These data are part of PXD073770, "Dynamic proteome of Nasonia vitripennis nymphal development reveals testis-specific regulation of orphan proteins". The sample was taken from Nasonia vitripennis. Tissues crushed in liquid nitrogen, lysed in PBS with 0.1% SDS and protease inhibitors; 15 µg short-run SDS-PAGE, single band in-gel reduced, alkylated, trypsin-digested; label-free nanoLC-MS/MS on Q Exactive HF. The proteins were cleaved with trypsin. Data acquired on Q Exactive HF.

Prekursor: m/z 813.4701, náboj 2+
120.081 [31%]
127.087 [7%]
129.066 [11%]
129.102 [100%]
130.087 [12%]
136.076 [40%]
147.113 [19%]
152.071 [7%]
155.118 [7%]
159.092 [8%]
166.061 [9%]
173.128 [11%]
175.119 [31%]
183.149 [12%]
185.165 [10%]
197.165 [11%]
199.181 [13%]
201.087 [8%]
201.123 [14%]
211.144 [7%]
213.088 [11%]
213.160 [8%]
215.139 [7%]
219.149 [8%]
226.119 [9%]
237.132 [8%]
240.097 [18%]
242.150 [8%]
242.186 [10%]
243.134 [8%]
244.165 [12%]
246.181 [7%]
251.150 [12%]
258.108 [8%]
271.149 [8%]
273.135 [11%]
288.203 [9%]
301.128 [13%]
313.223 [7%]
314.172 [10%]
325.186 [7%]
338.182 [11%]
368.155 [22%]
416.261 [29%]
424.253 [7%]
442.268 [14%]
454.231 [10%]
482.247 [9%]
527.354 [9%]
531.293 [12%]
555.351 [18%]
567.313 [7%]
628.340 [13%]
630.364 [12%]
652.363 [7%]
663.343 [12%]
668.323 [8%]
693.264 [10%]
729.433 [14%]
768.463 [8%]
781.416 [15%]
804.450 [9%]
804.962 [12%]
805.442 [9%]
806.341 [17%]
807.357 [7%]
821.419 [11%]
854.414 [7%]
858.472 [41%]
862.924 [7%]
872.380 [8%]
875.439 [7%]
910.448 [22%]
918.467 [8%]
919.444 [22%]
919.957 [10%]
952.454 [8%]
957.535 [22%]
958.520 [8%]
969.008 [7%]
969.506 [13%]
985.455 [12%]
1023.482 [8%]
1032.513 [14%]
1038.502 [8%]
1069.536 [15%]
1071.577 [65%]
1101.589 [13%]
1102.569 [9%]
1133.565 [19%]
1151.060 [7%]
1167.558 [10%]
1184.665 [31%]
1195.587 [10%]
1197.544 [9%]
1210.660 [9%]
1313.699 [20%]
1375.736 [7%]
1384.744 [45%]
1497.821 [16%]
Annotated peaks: 175.119 = y1 +R; 416.261 = y4 +LAG; 531.293 = y5 +D; 630.364 = y6 +V; 729.433 = y7 +V; 858.472 = y8 +E; 957.535 = y9 +V; 1071.577 = y10 +N; 1184.665 = y11 +I; 1313.699 = y12 +E; 1384.744 = y13 +A; 1497.821 = y14 +L; 242.186 = b2 +KL; 313.223 = b3 +A; 442.268 = b4 +E; 555.351 = b5 +I; 768.463 = b7 +NV; 1210.660 = b11; 424.253 = b4-H2O; 652.363 = b6-NH3; 527.354 = a5; 804.450 = precursor-H2O²⁺; 804.962 = precursor-NH3²⁺; 242.150 = int LAG; 314.172 = int LAE
Proposed peptide: KLAEINVEVVDLAGR, fairly high
Mods: none
Elemental formula: C71H124N20O23
Error: +6.7 ppm
Intensity explained: 33%
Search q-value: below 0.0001
Source protein: Nodal modulator 1 (100118729, A0A7M7H8G7)
Residues: 824-838
Measured neutral mass: 1624.926 Da
Order not fixed by the main ion series: L12-G14